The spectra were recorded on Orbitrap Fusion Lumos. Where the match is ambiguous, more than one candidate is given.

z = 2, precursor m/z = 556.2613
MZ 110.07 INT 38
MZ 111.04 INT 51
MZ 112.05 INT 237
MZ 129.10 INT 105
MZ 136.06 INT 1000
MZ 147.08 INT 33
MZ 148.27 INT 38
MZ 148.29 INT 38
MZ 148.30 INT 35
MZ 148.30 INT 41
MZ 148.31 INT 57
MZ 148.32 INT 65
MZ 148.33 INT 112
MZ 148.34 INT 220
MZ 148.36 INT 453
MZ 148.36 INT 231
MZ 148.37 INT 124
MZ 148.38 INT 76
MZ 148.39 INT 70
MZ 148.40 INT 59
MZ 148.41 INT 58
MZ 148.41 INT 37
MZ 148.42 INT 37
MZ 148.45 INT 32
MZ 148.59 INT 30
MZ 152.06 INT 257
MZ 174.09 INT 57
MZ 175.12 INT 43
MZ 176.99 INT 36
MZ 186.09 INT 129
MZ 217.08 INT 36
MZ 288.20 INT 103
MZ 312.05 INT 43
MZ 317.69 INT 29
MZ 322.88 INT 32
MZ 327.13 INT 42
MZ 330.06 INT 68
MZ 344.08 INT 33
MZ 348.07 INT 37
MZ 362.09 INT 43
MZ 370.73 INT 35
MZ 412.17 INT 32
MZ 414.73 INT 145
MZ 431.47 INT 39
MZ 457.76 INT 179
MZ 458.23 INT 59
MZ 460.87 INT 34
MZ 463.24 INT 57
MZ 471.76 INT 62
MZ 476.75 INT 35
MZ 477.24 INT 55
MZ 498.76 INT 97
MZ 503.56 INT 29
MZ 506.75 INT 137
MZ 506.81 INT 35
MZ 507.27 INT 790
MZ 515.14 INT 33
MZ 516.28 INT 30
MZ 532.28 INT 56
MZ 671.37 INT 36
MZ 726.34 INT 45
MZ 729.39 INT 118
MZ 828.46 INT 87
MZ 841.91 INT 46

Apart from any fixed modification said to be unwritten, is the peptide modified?
Yes, the peptide is modified: phosphorylation on S4.

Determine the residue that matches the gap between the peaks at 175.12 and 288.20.
The spacing of 113.08 matches leucine or isoleucine (L/I), whose residue mass is 113.08.

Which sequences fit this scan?
ANVS[Phospho]KDELR, 99%

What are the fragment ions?
y1 +R 175.12
y2 +L 288.20
y4 +DE 532.28
b2 +AN 186.09
y6-98 729.39
y7-98 828.46
y7-98^2 414.73
y8-98^2 471.76
b7-98 726.34
p-98^2 507.27

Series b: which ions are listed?
b2.